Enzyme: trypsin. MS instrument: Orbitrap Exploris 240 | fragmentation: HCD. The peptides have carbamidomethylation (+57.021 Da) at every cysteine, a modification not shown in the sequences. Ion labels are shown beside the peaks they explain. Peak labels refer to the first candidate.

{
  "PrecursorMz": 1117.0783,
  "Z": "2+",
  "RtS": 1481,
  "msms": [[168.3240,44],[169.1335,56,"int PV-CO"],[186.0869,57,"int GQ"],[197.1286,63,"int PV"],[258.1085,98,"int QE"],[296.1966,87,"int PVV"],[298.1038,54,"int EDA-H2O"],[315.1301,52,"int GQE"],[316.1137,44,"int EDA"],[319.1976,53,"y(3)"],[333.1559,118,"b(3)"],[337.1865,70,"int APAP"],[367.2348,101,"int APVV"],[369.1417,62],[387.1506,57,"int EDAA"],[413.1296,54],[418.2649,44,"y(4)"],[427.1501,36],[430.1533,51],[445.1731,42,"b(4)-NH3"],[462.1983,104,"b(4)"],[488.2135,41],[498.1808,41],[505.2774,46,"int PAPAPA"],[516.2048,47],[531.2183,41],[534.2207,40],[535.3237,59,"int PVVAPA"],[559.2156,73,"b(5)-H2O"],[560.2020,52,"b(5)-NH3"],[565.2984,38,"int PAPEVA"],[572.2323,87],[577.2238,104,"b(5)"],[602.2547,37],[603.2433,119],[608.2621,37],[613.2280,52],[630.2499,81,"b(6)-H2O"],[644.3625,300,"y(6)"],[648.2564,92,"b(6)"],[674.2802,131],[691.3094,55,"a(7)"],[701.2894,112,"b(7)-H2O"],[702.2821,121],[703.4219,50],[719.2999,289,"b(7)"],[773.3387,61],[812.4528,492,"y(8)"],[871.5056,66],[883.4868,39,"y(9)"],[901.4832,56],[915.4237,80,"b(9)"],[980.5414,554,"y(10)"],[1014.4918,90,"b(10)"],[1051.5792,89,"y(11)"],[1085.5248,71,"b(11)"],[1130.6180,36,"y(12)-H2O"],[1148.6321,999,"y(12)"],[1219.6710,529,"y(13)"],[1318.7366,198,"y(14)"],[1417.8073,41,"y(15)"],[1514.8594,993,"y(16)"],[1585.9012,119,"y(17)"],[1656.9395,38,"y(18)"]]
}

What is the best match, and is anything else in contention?
FGQEDAAPVVAPAPAPAPEVATK
Est. probability: 99%

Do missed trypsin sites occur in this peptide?
The peptide contains none.

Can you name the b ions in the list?
b3, b4, b5, b6, b7, b9, b10 and b11.